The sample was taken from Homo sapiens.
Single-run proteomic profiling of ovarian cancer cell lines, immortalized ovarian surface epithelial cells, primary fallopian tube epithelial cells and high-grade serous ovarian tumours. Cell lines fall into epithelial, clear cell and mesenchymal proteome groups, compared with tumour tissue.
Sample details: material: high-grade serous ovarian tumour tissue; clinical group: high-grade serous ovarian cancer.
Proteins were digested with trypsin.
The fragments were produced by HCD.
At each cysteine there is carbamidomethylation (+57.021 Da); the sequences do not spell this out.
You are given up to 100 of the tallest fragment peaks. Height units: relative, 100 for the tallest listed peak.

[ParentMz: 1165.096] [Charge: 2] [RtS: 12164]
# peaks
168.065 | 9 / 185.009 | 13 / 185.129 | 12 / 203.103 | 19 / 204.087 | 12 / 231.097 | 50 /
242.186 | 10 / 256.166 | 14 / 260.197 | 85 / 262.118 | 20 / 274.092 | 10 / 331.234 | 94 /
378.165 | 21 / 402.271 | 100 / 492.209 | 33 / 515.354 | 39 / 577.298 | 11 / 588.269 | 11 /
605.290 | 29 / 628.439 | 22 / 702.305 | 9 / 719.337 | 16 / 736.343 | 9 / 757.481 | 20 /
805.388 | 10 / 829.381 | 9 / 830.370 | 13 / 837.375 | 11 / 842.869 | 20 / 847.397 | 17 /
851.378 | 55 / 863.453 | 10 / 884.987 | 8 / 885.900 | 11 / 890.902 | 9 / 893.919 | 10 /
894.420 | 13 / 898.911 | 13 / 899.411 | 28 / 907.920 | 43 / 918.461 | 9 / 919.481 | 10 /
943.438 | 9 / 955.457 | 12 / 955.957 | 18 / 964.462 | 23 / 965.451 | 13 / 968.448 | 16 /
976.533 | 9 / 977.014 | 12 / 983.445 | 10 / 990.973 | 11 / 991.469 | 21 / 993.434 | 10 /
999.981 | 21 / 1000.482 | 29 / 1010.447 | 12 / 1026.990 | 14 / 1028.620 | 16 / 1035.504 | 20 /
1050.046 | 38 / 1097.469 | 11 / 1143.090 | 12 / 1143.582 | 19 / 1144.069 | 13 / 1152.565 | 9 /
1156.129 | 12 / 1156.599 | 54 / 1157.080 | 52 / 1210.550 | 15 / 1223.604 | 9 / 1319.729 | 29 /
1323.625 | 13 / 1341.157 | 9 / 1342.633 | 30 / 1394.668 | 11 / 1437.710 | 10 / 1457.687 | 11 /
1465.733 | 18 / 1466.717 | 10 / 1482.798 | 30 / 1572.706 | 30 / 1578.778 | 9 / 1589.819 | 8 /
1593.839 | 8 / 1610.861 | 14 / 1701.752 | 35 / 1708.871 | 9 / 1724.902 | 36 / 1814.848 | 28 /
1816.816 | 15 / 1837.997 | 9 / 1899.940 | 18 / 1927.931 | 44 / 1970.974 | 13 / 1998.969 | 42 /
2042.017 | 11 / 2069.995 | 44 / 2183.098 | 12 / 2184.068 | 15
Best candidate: TEFNLNQYYQRDELLAAIK
Est. probability: 99%
Chemical formula: C105H161N27O33
Protein match: Collagen alpha-1(XII) chain (COL12A1, Q99715)
Residues: 190-208
Measured neutral mass: 2328.177 Da
Order not shown by the fragments: T1-E2, Y9-Q10
Fragment ions:
- internal LA, 185.129
- a2, 203.103
- b2, 231.097
- y2-H2O, 242.186
- internal LAA, 256.166
- y2, 260.197
- internal FN, 262.118
- y3, 331.234
- b3, 378.165
- y4, 402.271
- b4, 492.209
- y5, 515.354
- a5, 577.298
- b5-NH3, 588.269
- b5, 605.290
- y6, 628.439
- b6-NH3, 702.305
- b6, 719.337
- y7, 757.481
- b7-H2O, 829.381
- b7-NH3, 830.370
- b13-NH3^2, 842.869
- b7, 847.397
- b13^2, 851.378
- b14-H2O^2, 898.911
- b14-NH3^2, 899.411
- b14^2, 907.920
- y15^2, 919.481
- b15-H2O^2, 955.457
- b15-NH3^2, 955.957
- b15^2, 964.462
- b16-H2O^2, 990.973
- b16-NH3^2, 991.469
- b8-NH3, 993.434
- b16^2, 999.981
- b16^2 M+1, 1000.482
- b8, 1010.447
- b17-NH3^2, 1026.990
- y9, 1028.620
- b17^2, 1035.504
- y17^2, 1050.046
- y11, 1319.729
- b11, 1457.687
- y12, 1482.798
- b12, 1572.706
- y13-NH3, 1593.839
- y13, 1610.861
- b13, 1701.752
- y14, 1724.902
- b14, 1814.848
- y15, 1837.997
- b15, 1927.931
- b16, 1998.969
- b17, 2069.995
- b18, 2183.098